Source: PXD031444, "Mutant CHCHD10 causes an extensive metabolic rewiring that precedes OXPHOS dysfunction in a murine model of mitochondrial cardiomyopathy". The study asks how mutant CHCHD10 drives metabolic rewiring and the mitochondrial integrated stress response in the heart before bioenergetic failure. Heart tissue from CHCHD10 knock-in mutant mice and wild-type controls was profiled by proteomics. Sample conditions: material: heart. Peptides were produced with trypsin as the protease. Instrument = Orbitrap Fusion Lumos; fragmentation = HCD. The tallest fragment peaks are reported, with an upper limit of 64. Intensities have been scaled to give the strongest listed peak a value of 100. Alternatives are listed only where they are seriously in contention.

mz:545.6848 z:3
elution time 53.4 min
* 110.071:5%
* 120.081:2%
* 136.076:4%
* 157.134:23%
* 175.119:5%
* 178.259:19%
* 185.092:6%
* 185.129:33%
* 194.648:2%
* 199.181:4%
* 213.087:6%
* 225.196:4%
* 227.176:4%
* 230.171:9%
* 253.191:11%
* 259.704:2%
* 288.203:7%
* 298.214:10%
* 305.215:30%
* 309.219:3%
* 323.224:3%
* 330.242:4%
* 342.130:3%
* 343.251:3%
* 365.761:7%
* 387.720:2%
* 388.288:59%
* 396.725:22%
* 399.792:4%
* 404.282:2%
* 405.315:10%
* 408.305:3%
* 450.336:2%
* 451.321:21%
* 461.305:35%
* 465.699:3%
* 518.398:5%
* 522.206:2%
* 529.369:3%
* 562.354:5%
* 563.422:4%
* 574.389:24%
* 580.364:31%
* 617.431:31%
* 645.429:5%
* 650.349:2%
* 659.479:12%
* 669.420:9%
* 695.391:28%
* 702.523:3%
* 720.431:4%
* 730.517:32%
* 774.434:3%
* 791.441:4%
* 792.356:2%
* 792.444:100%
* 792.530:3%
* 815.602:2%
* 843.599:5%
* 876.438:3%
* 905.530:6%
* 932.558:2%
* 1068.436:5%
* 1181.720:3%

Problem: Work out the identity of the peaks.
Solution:
y1 451.321
y2 580.364
y3 695.391
y4 792.444
y4++ 396.725
y5 905.530
y6++ 669.420
b2 185.129
b3 298.214
b4 730.517
b4++ 365.761
b5 843.599
y2-H2O 562.354
y4-H2O 774.434
y4-H2O++ 387.720
a2 157.134
a4 702.523
a5 815.602
int. PD-CO 185.092
int. PD 213.087
int. PDE 342.130
int. AIK[+304.2071] 617.431
int. IK[+304.2071]L 659.479
cleaved tag 305.215

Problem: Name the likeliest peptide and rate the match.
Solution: LAIK[+304.2071]LPDEK[+304.2071]
How sure: 99%

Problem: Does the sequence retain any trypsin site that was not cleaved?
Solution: 1 in total, after K4.